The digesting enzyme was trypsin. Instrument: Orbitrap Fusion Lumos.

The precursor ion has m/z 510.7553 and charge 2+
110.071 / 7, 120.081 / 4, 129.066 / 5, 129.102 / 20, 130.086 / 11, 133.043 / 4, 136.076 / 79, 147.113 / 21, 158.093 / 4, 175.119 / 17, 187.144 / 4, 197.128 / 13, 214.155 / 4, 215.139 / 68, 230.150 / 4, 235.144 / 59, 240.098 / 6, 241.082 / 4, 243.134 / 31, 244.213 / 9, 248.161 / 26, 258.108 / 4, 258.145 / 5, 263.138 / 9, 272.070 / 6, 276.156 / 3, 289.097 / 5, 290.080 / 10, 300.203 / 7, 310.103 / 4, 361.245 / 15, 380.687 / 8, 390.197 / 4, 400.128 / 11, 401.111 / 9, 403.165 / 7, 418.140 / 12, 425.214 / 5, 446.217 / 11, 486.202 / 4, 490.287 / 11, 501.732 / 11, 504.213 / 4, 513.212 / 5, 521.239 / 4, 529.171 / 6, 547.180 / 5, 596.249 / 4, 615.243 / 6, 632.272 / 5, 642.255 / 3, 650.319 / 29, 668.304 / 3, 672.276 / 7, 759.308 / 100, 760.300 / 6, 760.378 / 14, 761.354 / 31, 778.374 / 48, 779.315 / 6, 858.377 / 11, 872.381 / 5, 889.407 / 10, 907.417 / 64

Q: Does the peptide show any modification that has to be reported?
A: Yes, it bears carbamidomethylation on C4.

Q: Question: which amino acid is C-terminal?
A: K = lysine.

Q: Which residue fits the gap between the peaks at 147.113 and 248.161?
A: Difference 101.048, in line with threonine (T) (residue mass 101.048).

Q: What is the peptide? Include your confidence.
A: IEQC(cam)EITK
Estimated confidence: 0.99

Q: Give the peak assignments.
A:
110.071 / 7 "n/a", 120.081 / 4 "n/a", 129.066 / 5 "n/a", 129.102 / 20 "y1-H2O", 130.086 / 11 "y1-NH3", 133.043 / 4 "imm(C(cam))", 136.076 / 79 "n/a", 147.113 / 21 "y1", 158.093 / 4 "n/a", 175.119 / 17 "n/a", 187.144 / 4 "n/a", 197.128 / 13 "n/a", 214.155 / 4 "n/a", 215.139 / 68 "a2", 230.150 / 4 "y2-H2O", 235.144 / 59 "n/a", 240.098 / 6 "int EQ-H2O", 241.082 / 4 "n/a", 243.134 / 31 "b2", 244.213 / 9 "n/a", 248.161 / 26 "y2", 258.108 / 4 "int EQ", 258.145 / 5 "n/a", 263.138 / 9 "n/a", 272.070 / 6 "int C(cam)E-H2O", 276.156 / 3 "n/a", 289.097 / 5 "int QC(cam)", 290.080 / 10 "int C(cam)E", 300.203 / 7 "n/a", 310.103 / 4 "n/a", 361.245 / 15 "y3", 380.687 / 8 "y6-H2O^2+", 390.197 / 4 "n/a", 400.128 / 11 "int EQC(cam)-H2O", 401.111 / 9 "n/a", 403.165 / 7 "int C(cam)EI", 418.140 / 12 "int EQC(cam)", 425.214 / 5 "n/a", 446.217 / 11 "n/a", 486.202 / 4 "n/a", 490.287 / 11 "y4", 501.732 / 11 "n/a", 504.213 / 4 "int C(cam)EIT", 513.212 / 5 "b4-H2O", 521.239 / 4 "n/a", 529.171 / 6 "n/a", 547.180 / 5 "int EQC(cam)E", 596.249 / 4 "n/a", 615.243 / 6 "n/a", 632.272 / 5 "n/a", 642.255 / 3 "b5-H2O", 650.319 / 29 "y5", 668.304 / 3 "n/a", 672.276 / 7 "n/a", 759.308 / 100 "n/a", 760.300 / 6 "n/a", 760.378 / 14 "n/a", 761.354 / 31 "y6-NH3", 778.374 / 48 "y6", 779.315 / 6 "n/a", 858.377 / 11 "n/a", 872.381 / 5 "n/a", 889.407 / 10 "y7-H2O", 907.417 / 64 "y7"